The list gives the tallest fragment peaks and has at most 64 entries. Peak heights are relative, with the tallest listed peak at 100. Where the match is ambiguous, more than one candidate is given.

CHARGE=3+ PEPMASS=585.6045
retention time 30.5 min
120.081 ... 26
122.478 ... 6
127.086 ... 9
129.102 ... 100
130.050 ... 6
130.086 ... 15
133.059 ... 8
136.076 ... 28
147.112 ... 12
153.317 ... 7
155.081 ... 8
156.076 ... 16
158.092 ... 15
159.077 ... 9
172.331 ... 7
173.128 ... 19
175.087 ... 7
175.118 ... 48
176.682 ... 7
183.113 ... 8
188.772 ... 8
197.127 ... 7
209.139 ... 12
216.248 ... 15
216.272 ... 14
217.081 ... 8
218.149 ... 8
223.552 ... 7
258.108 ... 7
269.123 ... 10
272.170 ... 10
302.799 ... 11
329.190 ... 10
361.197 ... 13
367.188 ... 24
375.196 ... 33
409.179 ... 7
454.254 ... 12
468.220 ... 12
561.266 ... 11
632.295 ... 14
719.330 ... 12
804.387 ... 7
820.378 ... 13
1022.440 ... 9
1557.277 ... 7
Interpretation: RRASFDSDTSAADAER [0.90]
Formula: C69H111N25O29
Error: -3.6 ppm
Intensity explained: 36%
Bond coverage: 7 of 15
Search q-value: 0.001
Neutral mass: 1753.792 Da
What each peak is: 175.118 -> y1 | 375.196 -> y3 | 120.081 -> imm(F) | 367.188 -> b6²⁺ | 158.092 -> y1-NH3 | 632.295 -> y6 | 820.378 -> y8 | 468.220 -> b8²⁺ | 719.330 -> y7 | 454.254 -> b4-NH3 | 561.266 -> y5 | 1022.440 -> y10 | 258.108 -> int AAD

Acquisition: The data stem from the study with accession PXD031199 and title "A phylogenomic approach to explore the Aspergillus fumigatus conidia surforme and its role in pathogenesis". Recorded for this sample: material: conidial surface peptides (trypsin shaving); medium: potato dextrose agar. Digestion was done with trypsin. Spectra were acquired on Q Exactive HF.